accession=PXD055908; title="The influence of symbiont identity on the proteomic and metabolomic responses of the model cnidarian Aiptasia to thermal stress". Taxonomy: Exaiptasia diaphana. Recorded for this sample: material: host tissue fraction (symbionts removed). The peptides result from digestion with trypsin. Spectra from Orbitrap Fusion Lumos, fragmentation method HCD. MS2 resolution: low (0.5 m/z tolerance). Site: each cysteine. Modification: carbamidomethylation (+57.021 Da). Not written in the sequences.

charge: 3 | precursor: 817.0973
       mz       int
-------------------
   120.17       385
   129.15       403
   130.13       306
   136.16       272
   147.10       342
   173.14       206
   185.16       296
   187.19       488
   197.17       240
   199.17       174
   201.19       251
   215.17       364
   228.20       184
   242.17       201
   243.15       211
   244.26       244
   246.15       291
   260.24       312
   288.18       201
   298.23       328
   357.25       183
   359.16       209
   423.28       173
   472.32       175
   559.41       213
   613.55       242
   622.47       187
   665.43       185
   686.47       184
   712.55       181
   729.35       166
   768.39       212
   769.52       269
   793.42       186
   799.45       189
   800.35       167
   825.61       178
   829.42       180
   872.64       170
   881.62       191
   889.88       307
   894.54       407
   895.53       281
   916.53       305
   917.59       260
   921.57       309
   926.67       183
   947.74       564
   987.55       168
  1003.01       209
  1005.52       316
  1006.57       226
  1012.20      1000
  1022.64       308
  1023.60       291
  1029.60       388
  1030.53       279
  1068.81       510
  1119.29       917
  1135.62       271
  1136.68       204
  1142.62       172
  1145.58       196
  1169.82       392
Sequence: LSLDEKDDIITALQTQNQYLK [99%]
Monoisotopic mass: 2448.2748 Da; Bonds covered: 15 of 20; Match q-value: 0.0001; Order not shown by the fragments: L1-S2, D4-K6, N17-Q18
Identified fragments: y1 at 147.10, y2 at 260.24, y3 at 423.28, y5 at 665.43, y6 at 793.42, y7 at 894.54, y8 at 1022.64, y9 at 1135.62, y18++ at 1068.81, b2 at 201.19, b6 at 686.47, b8 at 916.53, b9 at 1029.60, b10 at 1142.62, b11++ at 622.47, y1-H2O at 129.15, b11-H2O++ at 613.55, b14-H2O++ at 769.52, a2 at 173.14, imm Y at 136.16, y7 isotope at 895.53, b9 isotope at 1030.53, y9 isotope at 1136.68